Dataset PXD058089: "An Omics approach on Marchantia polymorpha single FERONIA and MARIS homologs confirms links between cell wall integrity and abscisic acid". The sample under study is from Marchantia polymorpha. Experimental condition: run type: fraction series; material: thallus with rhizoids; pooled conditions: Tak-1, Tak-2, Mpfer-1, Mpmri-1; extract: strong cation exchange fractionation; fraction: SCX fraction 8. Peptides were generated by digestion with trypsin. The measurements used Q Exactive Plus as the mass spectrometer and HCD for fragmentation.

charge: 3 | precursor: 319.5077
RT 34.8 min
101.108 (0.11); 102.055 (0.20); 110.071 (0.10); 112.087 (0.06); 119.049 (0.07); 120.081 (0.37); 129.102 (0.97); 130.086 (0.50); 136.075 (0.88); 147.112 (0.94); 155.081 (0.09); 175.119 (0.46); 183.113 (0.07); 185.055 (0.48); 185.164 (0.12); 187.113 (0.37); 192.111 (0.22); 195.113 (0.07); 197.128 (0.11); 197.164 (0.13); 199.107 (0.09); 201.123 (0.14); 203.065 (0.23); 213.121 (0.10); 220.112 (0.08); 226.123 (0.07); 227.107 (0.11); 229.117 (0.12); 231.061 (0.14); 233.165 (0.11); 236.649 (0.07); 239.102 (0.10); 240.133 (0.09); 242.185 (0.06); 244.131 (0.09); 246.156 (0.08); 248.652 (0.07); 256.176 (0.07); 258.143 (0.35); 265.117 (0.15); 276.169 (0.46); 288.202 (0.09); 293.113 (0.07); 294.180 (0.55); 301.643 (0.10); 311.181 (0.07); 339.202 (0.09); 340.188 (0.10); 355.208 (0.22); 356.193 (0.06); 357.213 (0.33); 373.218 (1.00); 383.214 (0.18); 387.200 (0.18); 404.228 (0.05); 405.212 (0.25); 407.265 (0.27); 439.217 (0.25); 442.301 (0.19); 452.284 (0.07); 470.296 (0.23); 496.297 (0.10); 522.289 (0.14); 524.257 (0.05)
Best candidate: KFEIYEK
Match probability: 70%
Observed mass: 955.501 Da
Peaks accounted for: 101.108 -> a1; 102.055 -> immonium E; 120.081 -> immonium F; 129.102 -> y1-H2O; 130.086 -> y1-NH3; 136.075 -> immonium Y; 147.112 -> y1; 220.112 -> y3²⁺; 258.143 -> y2-H2O; 276.169 -> b2; 387.200 -> b3-H2O; 405.212 -> b3; 439.217 -> y3